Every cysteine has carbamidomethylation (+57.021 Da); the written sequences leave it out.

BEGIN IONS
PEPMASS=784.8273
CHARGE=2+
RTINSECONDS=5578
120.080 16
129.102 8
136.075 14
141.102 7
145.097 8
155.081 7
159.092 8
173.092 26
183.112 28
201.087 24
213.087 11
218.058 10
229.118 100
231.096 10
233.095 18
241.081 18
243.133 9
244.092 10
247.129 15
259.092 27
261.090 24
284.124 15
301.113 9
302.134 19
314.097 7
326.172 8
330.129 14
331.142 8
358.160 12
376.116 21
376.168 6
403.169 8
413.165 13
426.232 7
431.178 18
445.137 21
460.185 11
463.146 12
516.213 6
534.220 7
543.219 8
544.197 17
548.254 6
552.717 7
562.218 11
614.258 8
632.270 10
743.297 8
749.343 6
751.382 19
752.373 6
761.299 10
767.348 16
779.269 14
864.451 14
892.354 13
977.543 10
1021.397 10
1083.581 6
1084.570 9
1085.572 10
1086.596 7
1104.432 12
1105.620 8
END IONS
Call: MEDSVGCLETAEEV [near certain]
Precursor error: +1.2 ppm
Intensity explained: 45%
Backbone bonds with an ion: 9 of 13
Protein's organism: Homo sapiens
Order not shown by the fragments: M1-E2, G6-C7, T10-A11, E13-V14
Peak assignments: y2 at 247.129, y3 at 376.168, y5 at 548.254, b2 at 261.090, b3 at 376.116, b4 at 463.146, b5 at 562.218, b7 at 779.269, b8 at 892.354, b9 at 1021.397, y2-H2O at 229.118, y3-H2O at 358.160, b4-H2O at 445.137, b10-H2O at 1104.432, a2 at 233.095, a5 at 534.220, int(DSV-H2O) at 284.124, int(DSV) at 302.134, int(AEE) at 330.129, int(GCL) at 331.142, int(EDSV) at 431.178, int(GCLE) at 460.185

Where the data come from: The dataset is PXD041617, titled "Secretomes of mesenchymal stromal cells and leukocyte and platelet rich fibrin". Source organism: Homo sapiens. Sample conditions: material: L-PRF conditioned medium; extract: conditioned medium, 3 kDa ultrafiltration. Peptides were produced with trypsin as the protease. Instrument: LTQ Orbitrap Elite; fragmentation: HCD.